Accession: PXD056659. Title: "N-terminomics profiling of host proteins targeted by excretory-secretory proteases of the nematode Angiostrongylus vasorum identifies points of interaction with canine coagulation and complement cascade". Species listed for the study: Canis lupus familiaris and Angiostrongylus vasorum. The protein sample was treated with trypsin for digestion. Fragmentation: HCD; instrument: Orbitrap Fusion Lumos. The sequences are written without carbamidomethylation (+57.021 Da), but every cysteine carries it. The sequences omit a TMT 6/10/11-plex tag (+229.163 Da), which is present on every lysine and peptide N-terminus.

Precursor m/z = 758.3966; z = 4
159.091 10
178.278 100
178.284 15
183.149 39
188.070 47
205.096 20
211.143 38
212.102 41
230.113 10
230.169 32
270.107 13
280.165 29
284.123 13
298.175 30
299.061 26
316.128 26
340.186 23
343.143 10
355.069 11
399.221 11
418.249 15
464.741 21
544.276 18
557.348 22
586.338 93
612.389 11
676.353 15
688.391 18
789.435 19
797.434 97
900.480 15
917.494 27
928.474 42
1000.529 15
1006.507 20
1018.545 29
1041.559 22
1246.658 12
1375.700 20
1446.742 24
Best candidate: TSPAPNMLPGDYKSQLQEAPLEW (confidence 0.90)
Formula: C131[13C]8H214N30[15N]2O41S
Calculated monoisotopic mass: 3029.5574 Da
Precursor error: -0.0 ppm
Share of listed intensity explained: 40%
Bonds covered: 7 of 22
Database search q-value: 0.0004
Specificity: one end was not made by the enzyme
Order not fixed by the main ion series: T1-S2, P3-A4, P5-N6, P9-A19, P20-E22
Labelled peaks:
- 205.096: y1
- 544.276: y4
- 418.249: b2
- 586.338: b4
- 797.434: b6
- 928.474: b7
- 1041.559: b8
- 316.128: y2-H2O
- 900.480: a7
- 270.107: PGD internal
- 340.186: PLE internal
- 343.143: PNM internal
- 159.091: imm. W
- 230.169: intact tag